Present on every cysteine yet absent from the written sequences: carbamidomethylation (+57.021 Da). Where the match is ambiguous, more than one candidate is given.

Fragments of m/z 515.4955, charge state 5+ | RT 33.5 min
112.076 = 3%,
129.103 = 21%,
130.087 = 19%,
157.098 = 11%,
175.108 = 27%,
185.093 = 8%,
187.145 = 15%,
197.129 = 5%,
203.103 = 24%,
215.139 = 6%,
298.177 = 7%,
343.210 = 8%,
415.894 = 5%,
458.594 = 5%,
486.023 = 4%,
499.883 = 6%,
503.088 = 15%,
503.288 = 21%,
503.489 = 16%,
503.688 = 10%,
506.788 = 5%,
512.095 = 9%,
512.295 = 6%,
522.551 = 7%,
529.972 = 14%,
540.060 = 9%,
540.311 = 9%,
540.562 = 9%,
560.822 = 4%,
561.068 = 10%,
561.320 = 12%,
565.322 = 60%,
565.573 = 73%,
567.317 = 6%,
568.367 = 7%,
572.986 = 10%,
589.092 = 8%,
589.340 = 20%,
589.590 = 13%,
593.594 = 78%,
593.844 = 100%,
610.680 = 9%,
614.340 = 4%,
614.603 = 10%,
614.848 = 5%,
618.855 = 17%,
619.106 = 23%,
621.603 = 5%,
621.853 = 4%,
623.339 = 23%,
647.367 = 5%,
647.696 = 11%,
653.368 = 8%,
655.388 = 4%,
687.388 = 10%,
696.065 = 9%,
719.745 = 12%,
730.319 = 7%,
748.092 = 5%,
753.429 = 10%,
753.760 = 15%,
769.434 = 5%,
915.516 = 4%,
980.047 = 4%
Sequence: TTITAKQLETLKNAYKNSPKPAR, near certain
PTMs: none
Monoisotopic mass: 2572.4337 Da
Backbone bonds with an ion: 13 of 22
Taxon: Homo sapiens
Observed mass: 2572.441 Da
Fragment matches:
m/z 343.210: y3
m/z 655.388: y6
m/z 769.434: y7
m/z 623.339: y11^2+
m/z 415.894: y11^3+
m/z 687.388: y12^2+
m/z 458.594: y12^3+
m/z 529.972: y14^3+
m/z 572.986: y15^3+
m/z 915.516: y16^2+
m/z 610.680: y16^3+
m/z 653.368: y17^3+
m/z 696.065: y18^3+
m/z 719.745: y19^3+
m/z 753.429: y20^3+
m/z 203.103: b2
m/z 614.340: y11-18^2+
m/z 185.093: b2-18
m/z 298.177: b3-18
m/z 175.108: a2
m/z 512.095: precursor-17^5+
m/z 512.295: precursor-17^5+ M+1
m/z 753.760: y20^3+ M+1

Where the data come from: The sample material stems from Homo sapiens. Proteins were digested with trypsin. Peptide fragmentation: HCD.